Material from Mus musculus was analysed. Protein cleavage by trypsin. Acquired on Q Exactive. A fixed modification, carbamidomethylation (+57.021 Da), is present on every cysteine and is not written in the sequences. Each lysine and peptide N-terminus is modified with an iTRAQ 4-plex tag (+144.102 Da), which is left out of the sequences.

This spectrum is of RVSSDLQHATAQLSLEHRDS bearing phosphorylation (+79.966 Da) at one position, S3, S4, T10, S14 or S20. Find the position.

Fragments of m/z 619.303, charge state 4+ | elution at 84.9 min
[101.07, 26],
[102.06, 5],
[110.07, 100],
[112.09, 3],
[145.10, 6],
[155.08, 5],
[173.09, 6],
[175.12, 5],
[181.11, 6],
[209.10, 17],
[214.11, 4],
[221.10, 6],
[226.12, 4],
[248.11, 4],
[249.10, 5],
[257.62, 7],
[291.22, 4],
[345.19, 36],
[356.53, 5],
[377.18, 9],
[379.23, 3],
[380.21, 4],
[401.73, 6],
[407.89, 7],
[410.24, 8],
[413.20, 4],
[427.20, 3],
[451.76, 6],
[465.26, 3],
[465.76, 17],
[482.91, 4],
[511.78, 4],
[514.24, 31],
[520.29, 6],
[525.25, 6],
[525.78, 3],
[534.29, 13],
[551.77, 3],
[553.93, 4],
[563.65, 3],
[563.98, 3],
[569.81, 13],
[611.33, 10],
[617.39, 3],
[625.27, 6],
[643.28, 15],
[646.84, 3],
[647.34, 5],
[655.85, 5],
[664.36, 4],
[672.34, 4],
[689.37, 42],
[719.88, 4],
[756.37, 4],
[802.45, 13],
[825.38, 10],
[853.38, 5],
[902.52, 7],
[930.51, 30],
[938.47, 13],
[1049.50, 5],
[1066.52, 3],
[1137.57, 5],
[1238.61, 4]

It is on S14, making the peptide RVSSDLQHATAQLS[Phospho]LEHRDS. b11^2 at 655.85 and b12^2 at 719.88 can be matched with the modification on S14, but not with it on T10. The evidence from y3 at 377.18, y4 at 514.24 and y5 at 643.28 fits S14 and not S20. b5^2 at 345.19, b5 at 689.37 and b7 at 930.51 can be explained by S14 but not by S4.

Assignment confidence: 99%
Labelled peaks: imm(H) (110.07) | b5 (689.37) | b5^2 (345.19) | y4 (514.24) | b7 (930.51) | imm(Q) (101.07) | b7^2 (465.76) | int(HA) (209.10) | y5 (643.28) | b8^2 (534.29) | b9^2 (569.81) | y8-H3PO4 (938.47) | b6 (802.45) | b10-H2O^2 (611.33) | y7-H3PO4 (825.38) | y3 (377.18) | a7 (902.52) | y4^2 (257.62) | int(HA-CO) (181.11) | int(AT-CO) (145.10) | b6^2 (401.73) | int(AT) (173.09) | y5-H2O (625.27) | b11^2 (655.85) | imm(E) (102.06) | int(AT-H2O) (155.08) | b11-H2O^2 isotope (647.34) | b8^3 (356.53) | y10-H3PO4 (1137.57) | y11-H3PO4 (1238.61) | b9^3 (380.21) | b12^2 (719.88) | b5-NH3 (672.34) | y7-H3PO4^2 (413.20) | y6 (756.37) | b11-H2O^2 (646.84) | y9-H3PO4 (1066.52) | b8-NH3^2 (525.78) | imm(R-NH3) (112.09)